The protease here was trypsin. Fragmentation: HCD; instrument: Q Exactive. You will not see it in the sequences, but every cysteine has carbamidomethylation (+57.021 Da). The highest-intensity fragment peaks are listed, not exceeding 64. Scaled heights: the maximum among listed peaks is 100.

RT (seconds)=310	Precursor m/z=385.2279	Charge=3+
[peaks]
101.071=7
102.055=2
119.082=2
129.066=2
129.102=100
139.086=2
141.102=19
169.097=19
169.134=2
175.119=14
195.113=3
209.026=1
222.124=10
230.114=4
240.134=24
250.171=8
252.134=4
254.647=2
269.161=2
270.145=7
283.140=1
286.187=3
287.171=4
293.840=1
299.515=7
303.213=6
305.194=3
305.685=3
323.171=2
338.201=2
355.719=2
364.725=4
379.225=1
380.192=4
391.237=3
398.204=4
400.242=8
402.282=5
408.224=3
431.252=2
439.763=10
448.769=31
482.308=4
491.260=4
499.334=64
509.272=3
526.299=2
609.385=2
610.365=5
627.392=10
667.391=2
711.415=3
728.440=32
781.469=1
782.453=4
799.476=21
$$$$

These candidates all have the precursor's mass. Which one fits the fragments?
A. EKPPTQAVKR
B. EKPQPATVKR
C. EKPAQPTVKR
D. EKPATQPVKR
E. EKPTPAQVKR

Answer: D
A count of matched b and y ions gives 6 for A, 6 for B, 8 for C, 11 for D and 6 for E.

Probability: 99%
Ion assignments: y4+ at 499.334 | y6+ at 728.440 | y8++ at 448.769 | b2-H2O+ at 240.134 | y7+ at 799.476 | b3-H2O++ at 169.097 | y1+ at 175.119 | y5+ at 627.392 | y8-H2O++ at 439.763 | y4++ at 250.171 | y7++ at 400.242 | internal PAT at 270.145 | immonium Q at 101.071 | y8+++ at 299.515 | y2+ at 303.213 | y3+ at 402.282 | y5-NH3+ at 610.365 | y6++ at 364.725 | internal PAT-H2O at 252.134 | y7-NH3+ at 782.453 | internal PATQ at 398.204 | internal TQ at 230.114 | y4-NH3+ at 482.308 | b4-H2O+ at 408.224 | y6-NH3+ at 711.415 | y5-NH3++ at 305.685 | b5-H2O+ at 509.272 | y2-NH3+ at 286.187 | y7-H2O++ at 391.237 | y6-H2O++ at 355.719 | a1+ at 102.055 | p-H2O+++ at 379.225 | y7-H2O+ at 781.469